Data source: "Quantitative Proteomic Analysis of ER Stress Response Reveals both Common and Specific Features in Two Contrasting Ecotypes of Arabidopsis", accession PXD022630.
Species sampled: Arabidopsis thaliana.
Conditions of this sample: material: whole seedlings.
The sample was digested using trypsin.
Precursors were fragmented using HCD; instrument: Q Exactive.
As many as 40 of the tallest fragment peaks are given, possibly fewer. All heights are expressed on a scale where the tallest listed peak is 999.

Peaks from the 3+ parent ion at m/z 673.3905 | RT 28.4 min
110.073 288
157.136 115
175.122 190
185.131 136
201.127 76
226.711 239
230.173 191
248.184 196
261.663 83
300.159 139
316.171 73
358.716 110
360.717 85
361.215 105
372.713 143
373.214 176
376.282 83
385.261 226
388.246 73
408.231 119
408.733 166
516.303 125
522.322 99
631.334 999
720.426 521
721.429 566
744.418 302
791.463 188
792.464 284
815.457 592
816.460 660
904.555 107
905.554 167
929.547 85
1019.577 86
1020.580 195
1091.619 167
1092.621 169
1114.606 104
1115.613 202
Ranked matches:
1. [TMT6plex]-SAQDIALADLAPTHPIR (confidence 99%)
Mods: a TMT 6/10/11-plex tag on the N-terminus | Elemental formula: C86[13C]4H149N24[15N]O27 | Monoisotopic mass: 2017.1159 Da | Error: +16.7 ppm | Bond coverage: 12 of 16 | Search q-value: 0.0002 | Observed mass: 2017.150 Da | Order taken from the database: S1-A2, L7-A8, P12-T13, P15-I16
Fragment ions: 631.334 -> b4, 815.457 -> b6, 720.426 -> y6, 744.418 -> b5, 110.073 -> imm H, 385.261 -> y3, 230.173 -> cleaved tag, 175.122 -> y1, 791.463 -> y7, 300.159 -> DIA internal, 185.131 -> IA internal, 516.303 -> b3, 157.136 -> IA-CO internal, 904.555 -> y8, 1114.606 -> b9, 522.322 -> y4, 1019.577 -> y9, 360.717 -> y6²⁺, 261.663 -> y4²⁺, 388.246 -> b2